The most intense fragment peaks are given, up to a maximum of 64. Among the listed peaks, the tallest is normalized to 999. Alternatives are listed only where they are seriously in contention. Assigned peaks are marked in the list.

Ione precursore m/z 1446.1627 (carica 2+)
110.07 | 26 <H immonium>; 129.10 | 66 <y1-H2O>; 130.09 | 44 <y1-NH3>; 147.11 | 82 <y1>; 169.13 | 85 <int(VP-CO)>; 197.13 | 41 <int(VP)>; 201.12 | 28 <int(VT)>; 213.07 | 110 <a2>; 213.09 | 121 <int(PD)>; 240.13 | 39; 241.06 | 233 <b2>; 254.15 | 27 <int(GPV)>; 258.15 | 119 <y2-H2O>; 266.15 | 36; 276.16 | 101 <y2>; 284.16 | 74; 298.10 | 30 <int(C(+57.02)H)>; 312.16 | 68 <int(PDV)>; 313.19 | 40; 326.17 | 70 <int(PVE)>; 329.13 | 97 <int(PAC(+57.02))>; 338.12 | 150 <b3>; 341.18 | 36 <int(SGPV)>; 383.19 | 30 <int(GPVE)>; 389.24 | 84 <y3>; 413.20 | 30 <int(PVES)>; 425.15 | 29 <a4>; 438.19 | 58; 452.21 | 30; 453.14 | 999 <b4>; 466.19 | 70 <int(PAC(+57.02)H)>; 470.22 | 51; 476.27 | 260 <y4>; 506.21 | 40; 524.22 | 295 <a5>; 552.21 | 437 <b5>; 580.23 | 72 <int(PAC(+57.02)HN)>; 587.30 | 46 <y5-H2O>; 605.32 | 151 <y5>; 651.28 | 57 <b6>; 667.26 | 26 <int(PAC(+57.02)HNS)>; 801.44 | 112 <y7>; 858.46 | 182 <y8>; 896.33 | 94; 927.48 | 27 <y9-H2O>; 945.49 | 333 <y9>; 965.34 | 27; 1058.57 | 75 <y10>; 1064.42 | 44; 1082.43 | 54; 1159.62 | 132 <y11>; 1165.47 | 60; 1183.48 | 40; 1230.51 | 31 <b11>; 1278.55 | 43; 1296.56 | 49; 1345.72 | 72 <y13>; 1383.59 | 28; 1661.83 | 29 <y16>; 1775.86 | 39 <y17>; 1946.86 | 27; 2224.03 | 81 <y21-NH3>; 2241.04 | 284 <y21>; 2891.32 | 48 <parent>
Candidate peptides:
1. C(+39.99)PPDVVPAC(+57.02)HNSNDSVTISGPVESLEK, probability 75%
2. something else, probability 25%
Measured neutral mass: 2890.311 Da

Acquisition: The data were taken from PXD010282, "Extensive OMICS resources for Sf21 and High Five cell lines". Organisms in this study: Spodoptera frugiperda and Trichoplusia ni. Cleavage enzyme: trypsin. Fragment peaks have been charge-reduced to 1+ wherever their charge could be determined.